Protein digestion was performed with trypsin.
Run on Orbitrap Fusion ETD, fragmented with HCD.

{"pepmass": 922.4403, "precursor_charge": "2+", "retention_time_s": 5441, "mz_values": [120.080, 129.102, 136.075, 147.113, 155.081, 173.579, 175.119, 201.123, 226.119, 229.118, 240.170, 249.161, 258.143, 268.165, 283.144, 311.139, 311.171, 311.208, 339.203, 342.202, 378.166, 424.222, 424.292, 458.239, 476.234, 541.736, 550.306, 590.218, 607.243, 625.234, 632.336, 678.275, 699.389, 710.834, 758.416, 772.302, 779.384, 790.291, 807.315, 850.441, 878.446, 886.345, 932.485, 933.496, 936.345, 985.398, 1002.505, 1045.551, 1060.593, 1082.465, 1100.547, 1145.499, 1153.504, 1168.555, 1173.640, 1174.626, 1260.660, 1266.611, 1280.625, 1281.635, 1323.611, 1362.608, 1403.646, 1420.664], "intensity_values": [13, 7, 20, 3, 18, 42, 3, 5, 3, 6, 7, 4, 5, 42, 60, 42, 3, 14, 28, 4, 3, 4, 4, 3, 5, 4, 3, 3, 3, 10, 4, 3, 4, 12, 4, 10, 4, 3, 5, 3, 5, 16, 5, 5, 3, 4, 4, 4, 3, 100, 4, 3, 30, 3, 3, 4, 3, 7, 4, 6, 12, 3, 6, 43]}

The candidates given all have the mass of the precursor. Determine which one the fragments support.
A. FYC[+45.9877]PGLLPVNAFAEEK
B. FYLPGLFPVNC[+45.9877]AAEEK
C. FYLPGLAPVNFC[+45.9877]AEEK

C, sequence FYLPGLAPVNFC[+45.9877]AEEK.

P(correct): 0.99
Marked peaks: 147.11 (y1), 476.23 (y4), 625.23 (y5), 772.30 (y6), 886.35 (y7), 1082.47 (y9), 541.74 (y9^2+), 1153.50 (y10), 1323.61 (y12), 1420.66 (y13), 710.83 (y13^2+), 311.14 (b2), 424.22 (b3), 129.10 (y1-H2O), 258.14 (y2-H2O), 1403.65 (y13-NH3), 283.14 (a2), 155.08 (int PG), 268.17 (int LPG), 311.17 (int PVN), 339.20 (int PGLA), 458.24 (int PVNF), 678.28 (int PVNFC[+45.9877]A), 120.08 (immonium F), 136.08 (immonium Y)